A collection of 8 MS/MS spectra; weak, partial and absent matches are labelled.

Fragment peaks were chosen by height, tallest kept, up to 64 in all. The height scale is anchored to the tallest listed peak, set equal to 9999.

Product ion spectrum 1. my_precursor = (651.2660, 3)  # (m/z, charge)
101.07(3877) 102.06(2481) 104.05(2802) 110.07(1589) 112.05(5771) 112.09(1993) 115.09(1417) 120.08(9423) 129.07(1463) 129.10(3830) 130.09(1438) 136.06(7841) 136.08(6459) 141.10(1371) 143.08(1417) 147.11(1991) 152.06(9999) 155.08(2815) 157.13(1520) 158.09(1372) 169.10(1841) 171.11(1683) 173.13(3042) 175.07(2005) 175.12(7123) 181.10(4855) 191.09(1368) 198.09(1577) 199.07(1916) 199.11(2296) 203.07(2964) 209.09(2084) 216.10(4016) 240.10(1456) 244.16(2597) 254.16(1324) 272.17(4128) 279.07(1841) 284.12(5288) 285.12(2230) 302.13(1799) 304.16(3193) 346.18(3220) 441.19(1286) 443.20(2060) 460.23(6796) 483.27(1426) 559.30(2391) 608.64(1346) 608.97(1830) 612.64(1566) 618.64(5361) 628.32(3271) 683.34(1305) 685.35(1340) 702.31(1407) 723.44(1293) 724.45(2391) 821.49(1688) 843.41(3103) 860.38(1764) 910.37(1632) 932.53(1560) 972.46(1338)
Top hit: DSVFSQSMESQS[Phospho]VNGGGR
Assignment confidence: high, 85%
Lower-ranked matches: DSVFSQSMES[Phospho]QSVNGGGR (very low, 10%)
Peak assignments (top candidate):
101.07: immonium Q
102.06: immonium E
104.05: immonium M
112.09: immonium R-NH3
120.08: immonium F
158.09: y(1)-NH3
175.07: a(2)
175.12: y(1)
203.07: b(2)
284.12: b(3)-H2O
302.13: b(3)
346.18: y(4)
443.20: y(5)-NH3
460.23: y(5)
559.30: y(6)
628.32: y(7)-H3PO4
843.41: y(9)-H3PO4
910.37: y(17)-NH3++
972.46: y(10)-H3PO4

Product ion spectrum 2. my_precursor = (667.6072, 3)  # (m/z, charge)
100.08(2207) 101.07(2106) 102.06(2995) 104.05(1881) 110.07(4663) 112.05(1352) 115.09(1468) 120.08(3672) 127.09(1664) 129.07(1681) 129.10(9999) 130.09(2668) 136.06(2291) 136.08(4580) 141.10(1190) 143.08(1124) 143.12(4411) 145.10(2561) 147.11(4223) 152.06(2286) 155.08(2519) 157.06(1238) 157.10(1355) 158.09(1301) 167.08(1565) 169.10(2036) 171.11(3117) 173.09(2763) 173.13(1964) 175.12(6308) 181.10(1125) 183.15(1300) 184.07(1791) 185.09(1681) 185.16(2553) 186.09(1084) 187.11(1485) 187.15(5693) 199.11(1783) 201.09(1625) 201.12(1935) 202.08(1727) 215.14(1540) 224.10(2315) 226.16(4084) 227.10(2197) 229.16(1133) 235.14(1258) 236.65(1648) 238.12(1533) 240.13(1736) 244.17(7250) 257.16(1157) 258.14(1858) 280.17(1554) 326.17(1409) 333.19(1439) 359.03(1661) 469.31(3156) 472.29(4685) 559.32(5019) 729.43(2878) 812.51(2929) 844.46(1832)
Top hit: ATTS[Phospho]SDHDMMDGLSPSLR
Assignment confidence: very low, 35%
Lower-ranked matches: ATTSS[Phospho]DHDMMDGLSPSLR (very low, 30%); ATT[Phospho]SSDHDMMDGLSPSLR (very low, 20%)
Peak assignments (top candidate):
104.05: immonium M
110.07: immonium H
145.10: a(2)
155.08: b(2)-H2O
158.09: y(1)-NH3
173.09: b(2)
175.12: y(1)
236.65: y(4)++
240.13: int(GLS-H2O)
258.14: int(GLS)
280.17: y(5)++
472.29: y(4)
559.32: y(5)
729.43: y(7)
844.46: y(8)

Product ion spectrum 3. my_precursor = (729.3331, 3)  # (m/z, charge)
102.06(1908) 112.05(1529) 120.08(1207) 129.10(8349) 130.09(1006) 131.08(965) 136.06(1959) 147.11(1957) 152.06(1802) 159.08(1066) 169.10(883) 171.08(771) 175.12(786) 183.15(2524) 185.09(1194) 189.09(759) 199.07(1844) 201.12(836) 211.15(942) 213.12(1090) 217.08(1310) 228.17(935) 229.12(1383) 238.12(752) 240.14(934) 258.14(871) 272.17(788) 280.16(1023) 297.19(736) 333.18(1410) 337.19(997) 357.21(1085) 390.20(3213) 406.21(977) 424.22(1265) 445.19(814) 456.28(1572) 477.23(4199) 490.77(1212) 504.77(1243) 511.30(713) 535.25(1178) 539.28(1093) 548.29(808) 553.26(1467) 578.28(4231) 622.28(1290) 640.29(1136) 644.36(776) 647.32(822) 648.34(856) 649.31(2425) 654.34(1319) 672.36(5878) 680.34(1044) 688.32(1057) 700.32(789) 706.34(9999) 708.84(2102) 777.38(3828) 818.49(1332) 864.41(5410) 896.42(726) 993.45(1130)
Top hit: KVEVSEPLS[Phospho]GSESAGATSGGEK
Assignment confidence: high, 90%
Lower-ranked matches: KVEVSEPLSGS[Phospho]ESAGATSGGEK (very low, 5%)
Peak assignments (top candidate):
102.06: immonium E
129.10: y(1)-H2O
130.09: y(1)-NH3
131.08: int(SA-CO)
147.11: y(1)
159.08: int(SA)
171.08: int(TS-H2O)
189.09: int(TS)
199.07: int(SE-H2O)
201.12: int(VE-CO)
211.15: b(2)-NH3
217.08: int(SE)
228.17: b(2)
229.12: int(VE)
258.14: y(2)-H2O
333.18: y(3)
357.21: b(3)
390.20: y(4)
445.19: int(EVSE)
456.28: b(4)
477.23: y(5)
504.77: b(10)-H3PO4++
548.29: b(11)-H3PO4++
578.28: y(6)
644.36: a(6)
649.31: y(7)
654.34: b(6)-H2O
672.36: b(6)
688.32: y(8)-H2O
706.34: y(8)
708.84: y(16)-H3PO4++
777.38: y(9)
864.41: y(10)
993.45: y(11)

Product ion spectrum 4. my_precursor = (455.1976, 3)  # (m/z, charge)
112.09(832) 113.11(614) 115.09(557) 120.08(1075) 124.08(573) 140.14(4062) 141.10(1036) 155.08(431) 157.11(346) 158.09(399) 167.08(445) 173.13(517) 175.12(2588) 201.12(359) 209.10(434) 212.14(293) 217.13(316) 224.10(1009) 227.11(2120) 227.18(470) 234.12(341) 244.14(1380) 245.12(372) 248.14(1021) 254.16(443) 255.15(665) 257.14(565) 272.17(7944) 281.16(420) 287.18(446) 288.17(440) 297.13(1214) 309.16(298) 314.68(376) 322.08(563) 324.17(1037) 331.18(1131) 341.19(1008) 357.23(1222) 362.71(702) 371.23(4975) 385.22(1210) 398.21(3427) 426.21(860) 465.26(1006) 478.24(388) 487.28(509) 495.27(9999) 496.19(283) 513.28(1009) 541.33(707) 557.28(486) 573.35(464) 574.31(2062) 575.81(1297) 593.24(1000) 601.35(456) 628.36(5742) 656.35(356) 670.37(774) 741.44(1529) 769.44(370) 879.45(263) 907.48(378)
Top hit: RPST[Phospho]ASIAS[Phospho]ASR
Assignment confidence: very low, 35%
Lower-ranked matches: RPST[Phospho]AS[Phospho]IASASR (very low, 35%); RPSTAS[Phospho]IAS[Phospho]ASR (very low, 10%)
Peak assignments (top candidate):
112.09: immonium R-NH3
157.11: y(1)-H2O
158.09: y(1)-NH3
175.12: y(1)
244.14: y(2)-H2O
245.12: y(2)-NH3
248.14: b(5)-H3PO4++
254.16: b(2)
297.13: b(5)++
324.17: b(3)-NH3
341.19: b(3)
495.27: b(5)-H3PO4
593.24: b(5)

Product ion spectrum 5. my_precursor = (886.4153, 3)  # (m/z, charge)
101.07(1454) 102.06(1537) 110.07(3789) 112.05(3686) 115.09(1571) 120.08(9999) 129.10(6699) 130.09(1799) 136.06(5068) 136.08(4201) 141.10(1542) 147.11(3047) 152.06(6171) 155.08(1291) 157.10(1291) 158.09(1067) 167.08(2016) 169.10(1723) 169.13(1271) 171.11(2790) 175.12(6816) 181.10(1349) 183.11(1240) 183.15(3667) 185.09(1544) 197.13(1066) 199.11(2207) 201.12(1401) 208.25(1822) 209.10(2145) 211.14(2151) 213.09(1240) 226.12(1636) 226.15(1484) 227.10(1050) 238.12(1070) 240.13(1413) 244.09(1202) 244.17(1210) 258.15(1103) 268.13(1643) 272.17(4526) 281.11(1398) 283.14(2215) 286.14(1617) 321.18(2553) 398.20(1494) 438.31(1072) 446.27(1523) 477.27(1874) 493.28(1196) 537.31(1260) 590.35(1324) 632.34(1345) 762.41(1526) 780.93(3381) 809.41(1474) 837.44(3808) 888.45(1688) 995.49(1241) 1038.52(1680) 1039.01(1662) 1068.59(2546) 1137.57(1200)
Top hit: DGLPTSGGVSAPSRPNS[Phospho]IHDADAISR
Assignment confidence: low, 55%
Lower-ranked matches: DGLPTSGGVSAPS[Phospho]RPNSIHDADAISR (very low, 30%)
Peak assignments (top candidate):
110.07: immonium H
158.09: y(1)-NH3
175.12: y(1)
258.15: a(3)
268.13: b(3)-H2O
286.14: b(3)
446.27: y(4)
632.34: y(6)
809.41: y(15)-H3PO4++
888.45: y(17)-H3PO4++
1038.52: y(21)-H3PO4++
1137.57: y(23)-H3PO4++

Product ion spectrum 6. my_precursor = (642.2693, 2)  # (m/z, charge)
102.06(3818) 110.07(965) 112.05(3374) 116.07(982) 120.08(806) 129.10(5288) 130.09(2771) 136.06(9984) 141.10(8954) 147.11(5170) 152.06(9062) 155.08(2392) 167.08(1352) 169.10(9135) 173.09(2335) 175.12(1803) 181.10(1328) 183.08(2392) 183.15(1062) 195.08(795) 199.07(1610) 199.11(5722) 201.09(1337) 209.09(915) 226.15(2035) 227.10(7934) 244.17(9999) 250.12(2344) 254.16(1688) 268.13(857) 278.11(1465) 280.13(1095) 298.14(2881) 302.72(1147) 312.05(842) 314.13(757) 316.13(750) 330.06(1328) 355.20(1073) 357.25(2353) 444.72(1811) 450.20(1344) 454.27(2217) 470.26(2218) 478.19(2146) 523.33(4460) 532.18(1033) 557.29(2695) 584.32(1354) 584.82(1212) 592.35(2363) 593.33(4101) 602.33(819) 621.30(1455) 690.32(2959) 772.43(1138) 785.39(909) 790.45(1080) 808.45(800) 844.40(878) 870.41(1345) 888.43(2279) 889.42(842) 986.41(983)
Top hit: APEPTS[Phospho]PS[Phospho]PIK
Assignment confidence: high, 95%
Peak assignments:
102.06: immonium E
129.10: y(1)-H2O
130.09: y(1)-NH3
141.10: a(2)
147.11: y(1)
169.10: b(2)
280.13: b(3)-H2O
298.14: b(3)
357.25: y(3)
444.72: y(8)-H3PO4++
523.33: y(5)-H3PO4
621.30: y(5)
690.32: y(6)-H3PO4
888.43: y(8)-H3PO4
986.41: y(8)

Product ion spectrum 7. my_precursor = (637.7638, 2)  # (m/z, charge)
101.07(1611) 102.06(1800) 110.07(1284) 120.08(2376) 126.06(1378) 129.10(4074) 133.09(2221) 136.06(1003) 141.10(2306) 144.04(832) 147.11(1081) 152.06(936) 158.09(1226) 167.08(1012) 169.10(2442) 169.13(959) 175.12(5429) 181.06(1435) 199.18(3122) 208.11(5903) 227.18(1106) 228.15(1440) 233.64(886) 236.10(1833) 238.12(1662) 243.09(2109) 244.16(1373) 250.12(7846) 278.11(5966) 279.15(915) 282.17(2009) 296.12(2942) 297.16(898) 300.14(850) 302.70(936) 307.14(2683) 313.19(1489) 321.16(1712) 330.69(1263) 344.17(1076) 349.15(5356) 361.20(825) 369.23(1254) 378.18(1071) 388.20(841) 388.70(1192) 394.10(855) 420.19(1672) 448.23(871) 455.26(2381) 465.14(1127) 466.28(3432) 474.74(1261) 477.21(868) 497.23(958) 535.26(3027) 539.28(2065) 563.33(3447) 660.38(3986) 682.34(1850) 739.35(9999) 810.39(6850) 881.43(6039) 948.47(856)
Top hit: [Acetyl]-SS[Phospho]PAAGFSSWR
Assignment confidence: high, 85%
Lower-ranked matches: [Acetyl]-S[Phospho]SPAAGFSSWR (very low, 15%)
Peak assignments (top candidate):
102.06: a(1)
120.08: immonium F
158.09: y(1)-NH3
175.12: y(1)
296.12: b(3)-H3PO4
344.17: y(2)-NH3
361.20: y(2)
394.10: b(3)
448.23: y(3)
465.14: b(4)
535.26: y(4)
682.34: y(5)
739.35: y(6)
810.39: y(7)
881.43: y(8)

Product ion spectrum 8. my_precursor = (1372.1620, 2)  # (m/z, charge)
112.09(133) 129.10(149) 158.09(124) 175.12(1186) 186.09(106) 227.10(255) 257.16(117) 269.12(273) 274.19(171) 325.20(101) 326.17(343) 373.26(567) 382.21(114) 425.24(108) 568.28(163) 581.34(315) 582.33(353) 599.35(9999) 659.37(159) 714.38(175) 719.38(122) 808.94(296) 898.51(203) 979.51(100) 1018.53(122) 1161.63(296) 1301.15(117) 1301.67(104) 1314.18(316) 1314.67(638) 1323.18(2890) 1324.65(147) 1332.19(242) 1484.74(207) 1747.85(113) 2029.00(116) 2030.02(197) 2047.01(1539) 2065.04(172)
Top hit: NATLAAEQTEGLERPPS[Phospho]AIDPEVVR
Assignment confidence: high, 90%
Peak assignments:
112.09: immonium R-NH3
158.09: a(2)
175.12: y(1)
186.09: b(2)
227.10: int(PE)
257.16: y(2)-NH3
269.12: b(3)-H2O
274.19: y(2)
326.17: int(IDP)
373.26: y(3)
382.21: b(4)-H2O
425.24: int(PEVV)
581.34: y(5)-H2O
582.33: y(5)-NH3
599.35: y(5)
659.37: y(12)-H3PO4++
714.38: y(6)
808.94: y(15)-H3PO4++
898.51: y(8)
1161.63: y(11)-H3PO4
1323.18: prec-H3PO4++
1484.74: b(14)
1747.85: b(17)-H3PO4
2047.01: b(20)-H3PO4

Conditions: Sample organism: Neurospora crassa. Proteolytic enzyme: trypsin. The experiment used Q Exactive as its mass spectrometer.